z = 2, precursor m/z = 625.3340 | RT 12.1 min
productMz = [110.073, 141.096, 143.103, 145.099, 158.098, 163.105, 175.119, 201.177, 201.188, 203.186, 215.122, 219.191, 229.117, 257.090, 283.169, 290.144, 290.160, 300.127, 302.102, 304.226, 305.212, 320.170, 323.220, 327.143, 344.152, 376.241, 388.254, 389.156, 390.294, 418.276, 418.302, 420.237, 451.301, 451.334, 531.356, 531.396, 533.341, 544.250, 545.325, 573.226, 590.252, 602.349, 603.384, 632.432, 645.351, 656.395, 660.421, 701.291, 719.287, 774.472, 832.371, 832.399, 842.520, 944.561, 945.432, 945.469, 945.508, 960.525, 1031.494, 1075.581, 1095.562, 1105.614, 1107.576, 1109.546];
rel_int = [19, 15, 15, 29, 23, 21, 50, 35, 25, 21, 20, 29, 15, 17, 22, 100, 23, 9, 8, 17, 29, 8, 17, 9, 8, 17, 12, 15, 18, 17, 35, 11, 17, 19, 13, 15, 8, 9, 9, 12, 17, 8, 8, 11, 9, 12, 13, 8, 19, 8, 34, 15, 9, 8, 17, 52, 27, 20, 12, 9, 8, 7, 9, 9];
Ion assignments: 175.119 (y1 +R), 290.144 (y2 +D), 590.252 (y5 +NAD), 719.287 (y6 +E), 832.371 (y7 +L), 418.302 (b1 +[iTRAQ8plex]-L), 660.421 (b3 +LE), 774.472 (b4 +N), 960.525 (b6 +AD), 573.226 (y5-NH3), 701.291 (y6-H2O), 390.294 (a1), 632.432 (a3), 305.212 (cleaved tag)
Peptide matches: {"[iTRAQ8plex]-LLENADDR": 0.99}
Modified residues: an iTRAQ 8-plex tag on the N-terminus
Theoretical neutral mass: 1248.6617 Da
Mass error: -6.6 ppm
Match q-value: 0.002
Protein: Ephexin-1 (Ngef, Q5BKC9)
Taxon: Rattus norvegicus
Stretches of unproven order: A5-D6

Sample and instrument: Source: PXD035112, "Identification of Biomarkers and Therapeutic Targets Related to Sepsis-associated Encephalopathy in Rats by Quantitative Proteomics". The sample is from Rattus norvegicus. Experimental condition: strain: Sprague-Dawley; material: whole brain tissue; time: 24 h after surgery; mixed groups: cecal ligation and puncture sepsis and sham surgery. The protein sample was treated with trypsin for digestion. The instrument was TripleTOF 5600.